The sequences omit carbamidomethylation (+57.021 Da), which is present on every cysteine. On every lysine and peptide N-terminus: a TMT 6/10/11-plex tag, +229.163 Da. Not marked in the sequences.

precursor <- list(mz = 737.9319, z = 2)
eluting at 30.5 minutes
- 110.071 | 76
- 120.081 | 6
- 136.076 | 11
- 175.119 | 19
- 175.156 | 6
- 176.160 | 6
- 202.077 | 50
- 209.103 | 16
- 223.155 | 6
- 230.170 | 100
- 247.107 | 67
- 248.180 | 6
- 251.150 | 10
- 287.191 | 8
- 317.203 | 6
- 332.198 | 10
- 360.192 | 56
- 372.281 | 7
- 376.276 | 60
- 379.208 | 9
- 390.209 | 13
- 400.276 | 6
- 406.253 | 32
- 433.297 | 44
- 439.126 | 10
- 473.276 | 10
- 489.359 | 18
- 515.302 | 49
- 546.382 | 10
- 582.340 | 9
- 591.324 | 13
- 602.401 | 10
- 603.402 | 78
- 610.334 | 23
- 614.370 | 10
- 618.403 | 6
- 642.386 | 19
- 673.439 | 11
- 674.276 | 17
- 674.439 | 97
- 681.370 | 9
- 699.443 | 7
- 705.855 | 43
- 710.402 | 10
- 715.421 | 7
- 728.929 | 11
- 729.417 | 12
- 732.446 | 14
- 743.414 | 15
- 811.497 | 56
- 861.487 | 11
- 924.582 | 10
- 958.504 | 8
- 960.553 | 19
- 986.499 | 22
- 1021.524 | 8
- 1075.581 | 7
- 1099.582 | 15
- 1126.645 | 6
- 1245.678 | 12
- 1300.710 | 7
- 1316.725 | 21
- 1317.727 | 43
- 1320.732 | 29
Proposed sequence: GLDVENELK, confident
PTMs: only the fixed ones
Theoretical neutral mass: 1473.8445 Da
Bond coverage: 8 of 8
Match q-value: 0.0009
Neutral mass: 1473.849 Da
Peptide ends: one end was not made by the enzyme
Fragment annotation:
| m/z | ion |
|---|---|
| 230.170 | whole tag |
| 376.276 | y1+ |
| 515.302 | b3+ |
| 986.499 | b7+ |
| 960.553 | y6+ |
| 489.359 | y2+ |
| 1099.582 | b8+ |
| 743.414 | b5+ |
| 732.446 | y4+ |
| 729.417 | prec-NH3++ |
| 728.929 | prec-H2O++ |
| 861.487 | y5+ |
| 614.370 | b4+ |
| 287.191 | b1+ |
| 958.504 | a7+ |
| 1075.581 | y7+ |
| 715.421 | y4-NH3+ |
| 372.281 | a2+ |
| 400.276 | b2+ |
| 618.403 | y3+ |

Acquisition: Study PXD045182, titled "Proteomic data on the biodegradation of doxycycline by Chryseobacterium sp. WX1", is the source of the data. Taxon: Chryseobacterium sp. P567. Experimental condition: strain: WX1; material: cells; time: 24 h; medium: doxycycline degradation medium. For digestion, trypsin was used. MS instrument: Orbitrap Exploris 480 | fragmentation: HCD.